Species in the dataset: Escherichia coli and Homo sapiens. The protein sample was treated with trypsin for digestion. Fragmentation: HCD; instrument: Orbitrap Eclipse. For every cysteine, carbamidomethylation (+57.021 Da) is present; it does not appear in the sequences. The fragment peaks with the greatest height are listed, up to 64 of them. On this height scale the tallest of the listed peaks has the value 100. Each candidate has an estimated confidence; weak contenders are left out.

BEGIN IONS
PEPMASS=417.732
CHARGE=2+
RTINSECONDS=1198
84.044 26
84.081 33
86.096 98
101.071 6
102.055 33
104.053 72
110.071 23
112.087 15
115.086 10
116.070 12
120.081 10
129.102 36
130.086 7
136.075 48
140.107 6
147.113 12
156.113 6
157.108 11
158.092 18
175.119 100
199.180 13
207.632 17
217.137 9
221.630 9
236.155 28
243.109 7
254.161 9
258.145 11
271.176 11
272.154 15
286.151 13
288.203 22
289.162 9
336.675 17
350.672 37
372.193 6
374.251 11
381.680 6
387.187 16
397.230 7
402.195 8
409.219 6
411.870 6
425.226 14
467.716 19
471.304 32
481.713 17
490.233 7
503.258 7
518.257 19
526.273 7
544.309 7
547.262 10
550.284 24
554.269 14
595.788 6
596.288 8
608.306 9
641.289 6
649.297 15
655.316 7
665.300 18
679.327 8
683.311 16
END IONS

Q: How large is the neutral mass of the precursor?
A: In daltons, 833.449, from (m/z − 1.00728) × 2.

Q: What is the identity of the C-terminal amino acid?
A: That is arginine (R).

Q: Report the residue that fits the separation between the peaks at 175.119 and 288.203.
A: The residue matching the gap of 113.084 is leucine or isoleucine (L/I), residue mass 113.084.

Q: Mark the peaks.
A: immonium E-H2O (84.04) | immonium L/I (86.10) | immonium E (102.06) | immonium R-NH3 (112.09) | immonium F (120.08) | y1-H2O (157.11) | y1-NH3 (158.09) | y1 (175.12) | y2-NH3 (271.18) | b2 (286.15) | y2 (288.20) | precursor-NH3++ (409.22) | b5 (547.26)

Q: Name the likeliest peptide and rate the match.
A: {"REGFGIR": "95%"}

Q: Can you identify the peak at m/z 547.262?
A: m/z 547.262 = b5; the first 5 residues (REGFG), charge 1+.

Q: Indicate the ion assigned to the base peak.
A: The peak at m/z 175.119 is y1: the last residue (R), charge 1+.